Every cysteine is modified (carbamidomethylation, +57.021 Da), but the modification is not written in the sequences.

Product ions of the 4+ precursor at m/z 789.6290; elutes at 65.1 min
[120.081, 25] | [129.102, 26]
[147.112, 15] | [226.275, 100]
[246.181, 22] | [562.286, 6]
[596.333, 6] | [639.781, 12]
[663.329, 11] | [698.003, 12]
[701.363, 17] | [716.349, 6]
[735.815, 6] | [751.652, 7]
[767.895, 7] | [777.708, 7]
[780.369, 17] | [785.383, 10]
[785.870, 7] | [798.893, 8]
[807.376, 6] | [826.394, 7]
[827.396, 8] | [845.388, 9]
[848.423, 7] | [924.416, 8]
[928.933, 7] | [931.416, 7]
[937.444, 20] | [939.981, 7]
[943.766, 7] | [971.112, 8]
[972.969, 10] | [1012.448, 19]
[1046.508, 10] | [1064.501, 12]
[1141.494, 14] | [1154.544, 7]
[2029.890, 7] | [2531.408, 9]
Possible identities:
  KPM[Oxidation]SQIFSEFAGKEPIAHEGEYTGSGDVK 0.99
Molecular formula: C139H211N35O47S; Monoisotopic mass: 3154.4917 Da; Bond coverage: 14 of 28; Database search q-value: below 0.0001; Taxon: Chlamydomonas reinhardtii; Order not shown by the fragments: K1-I6, S8-E9, G12-E14, P15-A17, G20-E21, G24-D27
Matched peaks: 147.112 y1; 246.181 y2; 562.286 y6; 663.329 y7; 826.394 y8; 1012.448 y10; 1141.494 y11; 639.781 y12++; 780.369 y15++; 937.444 y18++; 972.969 y19++; 1046.508 y20++; 698.003 y20+++; 1154.544 y22++; 701.363 b6; 848.423 b7; 1064.501 b9; 798.893 b14++; 129.102 y1-H2O; 928.933 y18-NH3++; 785.383 parent-NH3++++; 120.081 immonium F

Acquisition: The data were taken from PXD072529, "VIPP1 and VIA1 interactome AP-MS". The study's record names Synechocystis sp. PCC 6803 and Chlamydomonas reinhardtii. The sample: extract: co-immunoprecipitation eluate, in-gel trypsin digest. Digestion: trypsin. Note that fragmentation was by HCD.